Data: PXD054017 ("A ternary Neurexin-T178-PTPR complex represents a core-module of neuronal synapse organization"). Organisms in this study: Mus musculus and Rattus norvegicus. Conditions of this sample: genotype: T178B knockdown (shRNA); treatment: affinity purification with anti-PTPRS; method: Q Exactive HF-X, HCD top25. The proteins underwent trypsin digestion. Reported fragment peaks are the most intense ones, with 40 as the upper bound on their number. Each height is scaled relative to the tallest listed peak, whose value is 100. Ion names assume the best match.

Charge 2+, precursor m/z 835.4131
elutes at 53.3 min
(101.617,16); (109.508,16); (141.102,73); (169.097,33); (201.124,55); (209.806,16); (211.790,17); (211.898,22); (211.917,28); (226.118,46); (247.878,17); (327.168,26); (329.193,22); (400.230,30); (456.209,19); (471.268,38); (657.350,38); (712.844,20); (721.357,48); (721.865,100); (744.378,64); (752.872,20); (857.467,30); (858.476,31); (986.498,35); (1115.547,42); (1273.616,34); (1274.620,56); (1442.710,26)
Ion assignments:
141.102,internal PA-CO
169.097,internal PA
201.124,a2
226.118,internal PAG
327.168,internal PAGT
329.193,y3
400.230,y4
456.209,internal PAGTE
471.268,y5
657.350,y6
712.844,y14-NH3²⁺
721.357,y14²⁺
744.378,y7
857.467,y8
858.476,y8 13C
986.498,y9
1115.547,y10
1273.616,y12
Best match: EVPAGTEELSWAAGPR [0.99]
Modified residues: none; Chemical formula: C73H112N20O25; Mass error: +0.5 ppm; Bond coverage: 10 of 15; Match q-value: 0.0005; From protein: ATP-binding cassette sub-family B member 6 (Abcb6, O70595); Neutral mass: 1668.812 Da